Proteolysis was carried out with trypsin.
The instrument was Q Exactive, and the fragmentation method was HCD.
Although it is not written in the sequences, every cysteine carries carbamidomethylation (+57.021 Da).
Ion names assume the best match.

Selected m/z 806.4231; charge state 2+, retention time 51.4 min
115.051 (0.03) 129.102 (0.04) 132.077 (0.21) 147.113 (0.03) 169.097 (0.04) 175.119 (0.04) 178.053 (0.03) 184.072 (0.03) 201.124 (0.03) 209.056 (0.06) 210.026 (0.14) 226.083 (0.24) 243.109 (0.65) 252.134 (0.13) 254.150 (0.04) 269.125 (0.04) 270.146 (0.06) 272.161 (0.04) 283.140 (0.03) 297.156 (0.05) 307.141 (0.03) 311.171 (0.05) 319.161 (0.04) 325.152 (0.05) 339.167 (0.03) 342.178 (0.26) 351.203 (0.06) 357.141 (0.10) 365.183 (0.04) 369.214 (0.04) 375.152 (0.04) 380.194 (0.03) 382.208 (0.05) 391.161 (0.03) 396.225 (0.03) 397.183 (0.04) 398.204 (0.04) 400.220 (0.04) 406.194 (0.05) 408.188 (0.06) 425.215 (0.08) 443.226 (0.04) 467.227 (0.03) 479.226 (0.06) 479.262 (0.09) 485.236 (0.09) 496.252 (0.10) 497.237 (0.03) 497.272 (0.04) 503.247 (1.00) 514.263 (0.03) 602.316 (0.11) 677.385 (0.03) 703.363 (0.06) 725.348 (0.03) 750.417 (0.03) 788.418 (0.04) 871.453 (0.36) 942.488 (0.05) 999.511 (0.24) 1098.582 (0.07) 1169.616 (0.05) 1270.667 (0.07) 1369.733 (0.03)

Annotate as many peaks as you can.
[(147.113, "y1 +K"), (319.161, "y3 +GD"), (406.194, "y4 +S"), (503.247, "y5 +P"), (602.316, "y6 +V"), (703.363, "y7 +T"), (871.453, "y9 +PA"), (942.488, "y10 +A"), (999.511, "y11 +G"), (1098.582, "y12 +V"), (1169.616, "y13 +A"), (1270.667, "y14 +T"), (1369.733, "y15 +V"), (243.109, "b2 +NQ"), (342.178, "b3 +V"), (443.226, "b4 +T"), (514.263, "b5 +A"), (129.102, "y1-H2O"), (485.236, "y5-H2O"), (226.083, "b2-NH3"), (325.152, "b3-NH3"), (425.215, "b4-H2O"), (496.252, "b5-H2O"), (497.237, "b5-NH3"), (169.097, "int AP"), (201.124, "int VT"), (252.134, "int PAT-H2O"), (254.150, "int VTA-H2O"), (270.146, "int PAT"), (272.161, "int VTA"), (297.156, "int GAPA"), (357.141, "int PSGD"), (369.214, "int PATV"), (400.220, "int QVTA")]

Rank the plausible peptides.
NQVTAVGAPATVPSGDK, confident

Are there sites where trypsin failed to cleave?
No.

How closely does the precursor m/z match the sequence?
Calculation gives m/z 806.4205, hence an error of +3.3 ppm.

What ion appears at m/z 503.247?
Peak m/z 503.247 -> y5: the last 5 residues (PSGDK), charge 1+.

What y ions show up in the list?
y1, y3, y4, y5, y6, y7, y9, y10, y11, y12, y13, y14 and y15.